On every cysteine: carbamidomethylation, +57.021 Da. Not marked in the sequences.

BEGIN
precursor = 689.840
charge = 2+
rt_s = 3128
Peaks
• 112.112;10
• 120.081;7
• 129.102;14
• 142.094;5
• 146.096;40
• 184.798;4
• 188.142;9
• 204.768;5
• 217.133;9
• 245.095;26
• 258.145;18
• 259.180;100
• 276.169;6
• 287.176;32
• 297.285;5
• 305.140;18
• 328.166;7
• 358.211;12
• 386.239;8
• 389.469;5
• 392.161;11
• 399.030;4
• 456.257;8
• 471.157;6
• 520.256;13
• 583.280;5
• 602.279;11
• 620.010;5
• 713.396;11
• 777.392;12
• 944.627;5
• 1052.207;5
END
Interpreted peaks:
a2 259.180
b2 287.176
internal PM[+15.9949] 245.095
y3 258.145
internal PM[+15.9949]FK 520.256
y7 777.392
b3 358.211
y7-CH4SO 713.396
b5 602.279
internal PM[+15.9949]F 392.161
a1 112.112
y4 386.239
Imm-F 120.081
internal FK 276.169
Rank 1: [+26.0157]-LFAEDPM[+15.9949]FKPAA [40%]
Precursor neutral mass: 1377.665 Da

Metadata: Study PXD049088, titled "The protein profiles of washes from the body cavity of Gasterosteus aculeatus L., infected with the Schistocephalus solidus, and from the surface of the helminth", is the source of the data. Species listed for the study: Gasterosteus aculeatus and Schistocephalus solidus. Sample details: setting: wild-caught, freshwater lake. The digest was prepared with trypsin. What were the spectra measured on? Q Exactive HF-X.